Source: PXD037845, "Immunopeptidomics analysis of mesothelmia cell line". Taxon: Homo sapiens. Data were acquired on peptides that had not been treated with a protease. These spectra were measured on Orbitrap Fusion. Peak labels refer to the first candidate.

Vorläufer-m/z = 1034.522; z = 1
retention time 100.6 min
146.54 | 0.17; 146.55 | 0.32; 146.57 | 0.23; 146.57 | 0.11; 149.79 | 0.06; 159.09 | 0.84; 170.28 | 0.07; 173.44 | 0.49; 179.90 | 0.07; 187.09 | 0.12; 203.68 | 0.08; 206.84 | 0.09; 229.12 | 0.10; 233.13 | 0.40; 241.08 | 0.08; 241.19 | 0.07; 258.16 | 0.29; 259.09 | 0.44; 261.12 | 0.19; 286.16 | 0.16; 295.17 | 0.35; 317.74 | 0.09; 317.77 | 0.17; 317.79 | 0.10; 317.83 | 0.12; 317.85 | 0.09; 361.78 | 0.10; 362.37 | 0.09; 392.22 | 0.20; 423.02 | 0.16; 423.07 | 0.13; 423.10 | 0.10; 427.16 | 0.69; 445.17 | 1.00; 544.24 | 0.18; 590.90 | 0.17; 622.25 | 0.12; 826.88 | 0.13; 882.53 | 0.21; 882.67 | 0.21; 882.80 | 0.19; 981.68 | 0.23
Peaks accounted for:
| m/z | ion |
|---|---|
| 295.17 | y2 |
| 392.22 | y3 |
| 259.09 | b2 |
| 445.17 | b3 |
| 544.24 | b4 |
| 159.09 | imm. W |
Potential peptides:
* EEWVVPYI 99%
Modifications: none
Explained intensity: 33%
Bond coverage: 5 of 7
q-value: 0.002
From protein: Protein LDOC1 (LDOC1, O95751)
Stretches of unproven order: Y7-I8